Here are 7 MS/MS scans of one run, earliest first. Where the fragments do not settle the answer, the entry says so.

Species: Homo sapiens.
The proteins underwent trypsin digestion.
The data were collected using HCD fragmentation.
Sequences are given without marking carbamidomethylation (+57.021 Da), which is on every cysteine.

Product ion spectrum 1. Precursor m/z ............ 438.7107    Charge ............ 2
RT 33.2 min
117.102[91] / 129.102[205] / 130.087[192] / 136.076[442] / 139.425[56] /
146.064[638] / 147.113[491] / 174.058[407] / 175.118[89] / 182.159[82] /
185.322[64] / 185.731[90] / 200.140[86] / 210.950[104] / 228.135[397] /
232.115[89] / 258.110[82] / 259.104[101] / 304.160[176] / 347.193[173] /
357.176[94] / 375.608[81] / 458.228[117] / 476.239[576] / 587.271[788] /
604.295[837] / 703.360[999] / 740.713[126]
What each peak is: 147.113 -> y1 +K; 347.193 -> y3 +AE; 476.239 -> y4 +E; 604.295 -> y5 +Q; 703.360 -> y6 +V; 174.058 -> b1 +[Acetyl]-M; 129.102 -> y1-H2O; 130.087 -> y1-NH3; 458.228 -> y4-H2O; 587.271 -> y5-NH3; 146.064 -> a1; 200.140 -> internal-VQ-CO; 228.135 -> internal-VQ; 258.110 -> internal-QE; 357.176 -> internal-VQE
Best candidate: [Acetyl]-MVQEAEK (very high)
Molecular formula: C36H61N9O14S
Share of listed intensity explained: 79%
Neutral mass: 875.407 Da

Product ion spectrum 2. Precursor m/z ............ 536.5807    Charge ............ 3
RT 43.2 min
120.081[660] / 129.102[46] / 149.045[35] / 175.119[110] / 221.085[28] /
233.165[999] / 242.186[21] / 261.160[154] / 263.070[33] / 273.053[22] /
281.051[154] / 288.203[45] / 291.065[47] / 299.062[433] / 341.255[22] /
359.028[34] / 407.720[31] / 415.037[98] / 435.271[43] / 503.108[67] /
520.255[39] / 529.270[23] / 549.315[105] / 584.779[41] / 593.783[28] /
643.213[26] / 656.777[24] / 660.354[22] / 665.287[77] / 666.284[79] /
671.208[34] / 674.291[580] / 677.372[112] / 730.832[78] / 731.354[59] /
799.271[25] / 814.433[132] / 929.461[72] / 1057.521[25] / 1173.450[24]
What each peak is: 175.119 -> y1 +R; 288.203 -> y2 +L; 435.271 -> y3 +F; 549.315 -> y4 +N; 677.372 -> y5 +Q; 814.433 -> y6 +H; 407.720 -> y6++; 929.461 -> y7 +D; 674.291 -> y10++ +CEQ[Deamidated]; 730.832 -> y11++ +I; 261.160 -> b2 +FI; 665.287 -> y10-H2O++; 233.165 -> a2; 120.081 -> imm(F)
Best candidate: FICEQ[Deamidated]DHQNFLR (very high)
Molecular formula: C70H102N20O22S
Share of listed intensity explained: 68%
Protein match: Heat shock protein 105 kDa (HSPH1, Q92598)
Species: Homo sapiens
Neutral mass: 1606.720 Da

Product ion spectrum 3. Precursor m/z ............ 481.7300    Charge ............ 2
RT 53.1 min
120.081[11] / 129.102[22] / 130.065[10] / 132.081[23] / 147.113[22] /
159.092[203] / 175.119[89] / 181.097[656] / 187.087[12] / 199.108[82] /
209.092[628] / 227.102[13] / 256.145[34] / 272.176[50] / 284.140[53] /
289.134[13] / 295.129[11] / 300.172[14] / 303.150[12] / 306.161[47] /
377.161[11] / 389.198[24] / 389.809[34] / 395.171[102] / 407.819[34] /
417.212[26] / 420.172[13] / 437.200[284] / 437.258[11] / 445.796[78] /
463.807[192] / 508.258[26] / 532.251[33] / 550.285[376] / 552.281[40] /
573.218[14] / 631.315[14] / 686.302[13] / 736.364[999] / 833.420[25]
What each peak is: 175.119 -> y1 +R; 306.161 -> y2 +M; 437.200 -> y3 +M; 550.285 -> y4 +L; 736.364 -> y5 +W; 833.420 -> y6 +P; 417.212 -> y6++; 227.102 -> b2 +[Acetyl]-SP; 289.134 -> y2-NH3; 420.172 -> y3-NH3; 209.092 -> b2-H2O; 395.171 -> b3-H2O; 508.258 -> b4-H2O; 199.108 -> a2; 256.145 -> internal-PW-CO; 272.176 -> internal-WL-CO; 284.140 -> internal-PW; 300.172 -> internal-WL; 159.092 -> imm(W)
Best candidate: [Acetyl]-SPWLMMR (high)
Molecular formula: C43H67N11O10S2
Share of listed intensity explained: 71%
Protein match: Telethonin (TCAP, O15273)
Species: Homo sapiens
Neutral mass: 961.445 Da

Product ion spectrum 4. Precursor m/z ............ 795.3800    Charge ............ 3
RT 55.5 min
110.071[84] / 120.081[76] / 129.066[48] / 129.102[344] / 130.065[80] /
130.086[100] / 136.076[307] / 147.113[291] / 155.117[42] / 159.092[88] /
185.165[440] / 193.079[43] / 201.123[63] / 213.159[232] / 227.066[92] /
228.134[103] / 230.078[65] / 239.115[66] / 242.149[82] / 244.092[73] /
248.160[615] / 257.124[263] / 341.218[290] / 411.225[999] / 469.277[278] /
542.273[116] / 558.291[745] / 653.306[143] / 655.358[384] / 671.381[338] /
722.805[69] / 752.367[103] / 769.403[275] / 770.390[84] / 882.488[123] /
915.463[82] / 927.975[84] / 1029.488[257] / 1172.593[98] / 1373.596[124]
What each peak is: 147.113 -> y1 +K; 248.160 -> y2 +T; 411.225 -> y3 +Y; 558.291 -> y4 +F; 671.381 -> y5 +L; 1029.488 -> y8 +DDQ; 1373.596 -> y11 +DND; 213.159 -> b2 +IV; 341.218 -> b3 +Q; 469.277 -> b4 +Q; 655.358 -> b5 +W; 769.403 -> b6 +N; 882.488 -> b7 +L; 129.102 -> y1-H2O; 130.086 -> y1-NH3; 752.367 -> b6-NH3; 185.165 -> a2; 228.134 -> internal-VQ; 230.078 -> internal-DN; 242.149 -> internal-LQ; 244.092 -> internal-QD; 257.124 -> internal-QQ; 542.273 -> internal-VQQW; 120.081 -> imm(F); 136.076 -> imm(Y); 159.092 -> imm(W)
Best candidate: IVQQWNLQDNDDDQLFYTK with an M+1 precursor (high)
Molecular formula: C106H155N27O36
Share of listed intensity explained: 87%
Protein match: Procollagen-lysine,2-oxoglutarate 5-dioxygenase 2 (PLOD2, O00469)
Species: Homo sapiens
Neutral mass: 2383.118 Da (M+1 peak)

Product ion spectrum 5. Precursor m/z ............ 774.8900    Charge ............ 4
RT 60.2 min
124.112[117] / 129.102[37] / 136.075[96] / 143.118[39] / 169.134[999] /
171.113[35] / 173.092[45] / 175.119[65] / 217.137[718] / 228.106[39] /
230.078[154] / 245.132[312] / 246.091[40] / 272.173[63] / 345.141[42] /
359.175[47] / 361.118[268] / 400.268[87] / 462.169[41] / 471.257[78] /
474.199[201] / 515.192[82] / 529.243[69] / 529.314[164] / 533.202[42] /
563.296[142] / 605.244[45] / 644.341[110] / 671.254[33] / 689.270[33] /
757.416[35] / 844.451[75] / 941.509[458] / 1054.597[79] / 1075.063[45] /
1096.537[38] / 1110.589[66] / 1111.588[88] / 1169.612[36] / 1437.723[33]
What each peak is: 175.119 -> y1 +R; 272.173 -> y2 +P; 400.268 -> y3 +K; 529.314 -> y4 +E; 644.341 -> y5 +D; 757.416 -> y6 +L; 844.451 -> y7 +S; 941.509 -> y8 +P; 471.257 -> y8++; 1054.597 -> y9 +L; 1169.612 -> y10 +D; 1075.063 -> y18++; 1110.589 -> y19++ +A; 245.132 -> b2 +LM; 359.175 -> b3 +N; 474.199 -> b4 +D; 605.244 -> b5 +M; 689.270 -> b6-NH3; 217.137 -> a2; 143.118 -> internal-AV-CO; 171.113 -> internal-AV; 173.092 -> internal-TA; 230.078 -> internal-ND; 246.091 -> internal-MN; 361.118 -> internal-MND; 462.169 -> internal-NDMT; 136.075 -> imm(Y)
Best candidate: LMNDMTAVALNYGIYKQDLPSLDEKPR with an M+1 precursor (moderate); alternatively LMNDMTAVALN[Deamidated]YGIYKQDLPSLDEKPR (very low)
Protein match: Heat shock protein 105 kDa (HSPH1, Q92598)
Species: Homo sapiens
Neutral mass: 3095.531 Da (M+1 peak)

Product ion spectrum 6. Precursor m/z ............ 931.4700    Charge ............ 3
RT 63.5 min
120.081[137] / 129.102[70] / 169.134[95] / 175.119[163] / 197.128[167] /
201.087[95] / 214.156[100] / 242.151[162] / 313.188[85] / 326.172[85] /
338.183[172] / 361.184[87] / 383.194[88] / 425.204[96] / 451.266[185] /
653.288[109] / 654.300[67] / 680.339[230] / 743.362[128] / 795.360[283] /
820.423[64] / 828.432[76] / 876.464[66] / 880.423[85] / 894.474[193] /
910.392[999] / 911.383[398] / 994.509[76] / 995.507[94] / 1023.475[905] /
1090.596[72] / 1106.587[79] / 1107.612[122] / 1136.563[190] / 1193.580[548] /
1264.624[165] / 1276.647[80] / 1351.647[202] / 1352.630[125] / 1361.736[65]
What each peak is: 175.119 -> y1 +R; 338.183 -> y2 +Y; 451.266 -> y3 +L; 680.339 -> y5 +ND; 795.360 -> y6 +D; 910.392 -> y7 +D; 1023.475 -> y8 +I; 1136.563 -> y9 +L; 1193.580 -> y10 +G; 1264.624 -> y11 +A; 1351.647 -> y12 +S; 242.151 -> b2 +QL; 313.188 -> b3 +A; 1107.612 -> b10; 828.432 -> b16++; 425.204 -> b4-NH3; 894.474 -> b8-NH3; 1090.596 -> b10-NH3; 1276.647 -> b12-NH3; 876.464 -> b17-NH3++; 214.156 -> a2; 169.134 -> internal-PV-CO; 197.128 -> internal-PV; 201.087 -> internal-AE; 326.172 -> internal-PVE; 383.194 -> internal-PVEG; 120.081 -> imm(F)
Best candidate: QLAELNKNPVEGFSAGLIDDNDLYR with an M+1 precursor (high)
Molecular formula: C122H191N33O42
Share of listed intensity explained: 80%
Protein match: Ubiquitin-conjugating enzyme E2 G1 (UBE2G1, P62253)
Species: Homo sapiens
Neutral mass: 2791.388 Da (M+1 peak)

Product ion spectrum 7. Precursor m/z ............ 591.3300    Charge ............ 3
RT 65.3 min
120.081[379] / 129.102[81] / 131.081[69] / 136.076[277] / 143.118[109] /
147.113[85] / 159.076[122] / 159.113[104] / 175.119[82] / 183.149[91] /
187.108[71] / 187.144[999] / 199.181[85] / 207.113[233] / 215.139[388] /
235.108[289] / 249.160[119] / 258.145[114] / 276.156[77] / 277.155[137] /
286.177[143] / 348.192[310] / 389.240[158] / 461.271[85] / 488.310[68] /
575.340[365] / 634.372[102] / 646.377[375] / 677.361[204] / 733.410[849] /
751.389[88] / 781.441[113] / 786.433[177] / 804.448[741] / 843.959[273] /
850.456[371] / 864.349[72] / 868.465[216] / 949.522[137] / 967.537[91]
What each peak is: 147.113 -> y1 +K; 276.156 -> y2 +E; 389.240 -> y3 +I; 488.310 -> y4 +V; 575.340 -> y5 +S; 646.377 -> y6 +A; 733.410 -> y7 +S; 804.448 -> y8 +A; 634.372 -> b6; 781.441 -> b7 +F; 868.465 -> b8 +S; 967.537 -> b9 +V; 129.102 -> y1-H2O; 258.145 -> y2-H2O; 786.433 -> y8-H2O; 850.456 -> b8-H2O; 949.522 -> b9-H2O; 131.081 -> internal-AS-CO; 159.076 -> internal-AS; 159.113 -> internal-SV-CO; 187.108 -> internal-SV; 207.113 -> internal-FS-CO; 235.108 -> internal-FS; 348.192 -> internal-IFS; 120.081 -> imm(F)
Best candidate: VNIHGIFSVASASVIEK with an M+1 precursor (high)
Molecular formula: C80H131N21O24
Share of listed intensity explained: 64%
Protein match: Heat shock 70 kDa protein 4L (HSPA4L, O95757)
Species: Homo sapiens
Neutral mass: 1770.968 Da (M+1 peak)